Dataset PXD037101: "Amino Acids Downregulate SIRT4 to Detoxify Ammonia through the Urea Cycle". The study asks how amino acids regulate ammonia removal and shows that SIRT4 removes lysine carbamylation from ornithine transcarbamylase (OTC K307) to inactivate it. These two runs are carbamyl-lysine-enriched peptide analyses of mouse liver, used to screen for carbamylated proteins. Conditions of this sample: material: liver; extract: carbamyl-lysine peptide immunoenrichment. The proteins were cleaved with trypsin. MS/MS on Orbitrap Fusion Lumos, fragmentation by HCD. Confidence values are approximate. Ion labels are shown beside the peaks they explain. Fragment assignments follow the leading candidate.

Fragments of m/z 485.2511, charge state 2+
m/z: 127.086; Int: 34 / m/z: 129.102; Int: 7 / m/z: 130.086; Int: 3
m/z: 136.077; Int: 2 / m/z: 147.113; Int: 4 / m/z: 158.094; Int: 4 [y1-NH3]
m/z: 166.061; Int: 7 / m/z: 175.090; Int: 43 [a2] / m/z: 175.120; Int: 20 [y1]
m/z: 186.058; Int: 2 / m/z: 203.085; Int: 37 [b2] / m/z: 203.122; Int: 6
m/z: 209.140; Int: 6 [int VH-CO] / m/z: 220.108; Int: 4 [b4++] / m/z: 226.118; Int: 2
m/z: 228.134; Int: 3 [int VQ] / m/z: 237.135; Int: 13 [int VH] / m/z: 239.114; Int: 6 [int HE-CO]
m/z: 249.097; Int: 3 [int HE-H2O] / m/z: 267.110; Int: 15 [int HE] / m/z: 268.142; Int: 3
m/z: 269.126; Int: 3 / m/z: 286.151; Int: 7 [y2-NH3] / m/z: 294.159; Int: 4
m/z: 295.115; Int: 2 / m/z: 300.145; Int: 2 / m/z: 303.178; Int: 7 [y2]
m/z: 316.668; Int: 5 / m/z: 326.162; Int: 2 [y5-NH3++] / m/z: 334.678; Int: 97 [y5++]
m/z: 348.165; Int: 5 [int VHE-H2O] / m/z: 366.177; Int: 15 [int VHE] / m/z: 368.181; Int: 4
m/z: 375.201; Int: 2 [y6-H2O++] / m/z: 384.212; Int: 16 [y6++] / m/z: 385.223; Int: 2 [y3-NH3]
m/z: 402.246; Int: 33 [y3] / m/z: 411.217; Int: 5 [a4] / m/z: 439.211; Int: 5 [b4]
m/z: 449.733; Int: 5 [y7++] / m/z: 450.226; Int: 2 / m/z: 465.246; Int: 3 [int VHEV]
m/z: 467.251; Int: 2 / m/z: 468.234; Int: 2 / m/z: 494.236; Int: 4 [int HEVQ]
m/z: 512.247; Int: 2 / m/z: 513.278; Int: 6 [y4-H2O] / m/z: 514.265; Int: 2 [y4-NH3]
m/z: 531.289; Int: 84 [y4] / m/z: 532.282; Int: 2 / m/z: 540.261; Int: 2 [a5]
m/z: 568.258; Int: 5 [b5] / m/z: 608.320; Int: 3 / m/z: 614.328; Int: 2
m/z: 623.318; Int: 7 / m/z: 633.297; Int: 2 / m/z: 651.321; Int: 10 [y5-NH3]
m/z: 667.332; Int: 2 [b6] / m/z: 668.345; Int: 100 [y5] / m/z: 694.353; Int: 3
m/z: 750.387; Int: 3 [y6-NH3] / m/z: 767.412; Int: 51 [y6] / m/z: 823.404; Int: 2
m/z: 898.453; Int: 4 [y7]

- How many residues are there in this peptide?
  It has 8 residues.

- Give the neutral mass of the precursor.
  968.488 Da [(m/z − 1.00728) × 2].

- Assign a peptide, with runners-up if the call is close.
  AMVHEVQR - near certain, 99%

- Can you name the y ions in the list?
  y1, y2, y3, y4, y5, y6 and y7.

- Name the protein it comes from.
  Cytochrome P450 2C40 (Cyp2c40, P56657), residues 350 to 357 (not unique: other genes encoding it, 3).